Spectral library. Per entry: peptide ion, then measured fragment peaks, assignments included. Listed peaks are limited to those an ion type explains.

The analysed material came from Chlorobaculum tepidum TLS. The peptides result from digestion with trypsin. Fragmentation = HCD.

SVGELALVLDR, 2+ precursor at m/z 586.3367
185.129 3 int. LA
185.165 5 int. LV-CO
187.072 9 int. GE
187.108 21 b2
213.159 4 int. LV
244.130 9 b3
273.120 4 y2-NH3
286.140 8 int. VGE
300.155 6 int. GEL
355.163 5 b4-H2O
403.231 10 y3
484.278 11 y9-H2O^2
502.299 18 y4
615.383 25 y5
686.421 38 y6
799.504 35 y7
928.545 8 y8
985.569 100 y9
Estimated confidence: 0.99

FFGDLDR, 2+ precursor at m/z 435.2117
201.123 5 int. DL-CO
205.097 2 int. FG
229.118 4 int. DL
267.149 46 a2
273.119 10 y2-NH3
286.140 2 int. GDL
290.146 3 y2
295.144 3 b2
320.124 6 int. FGD
385.220 1 y3-H2O
386.203 3 y3-NH3
401.167 2 int. GDLD
403.230 45 y3
501.229 2 y4-NH3
518.257 7 y4
557.268 1 y5-H2O
558.252 5 y5-NH3
575.279 100 y5
705.320 2 y6-NH3
722.347 44 y6
Estimated confidence: 0.99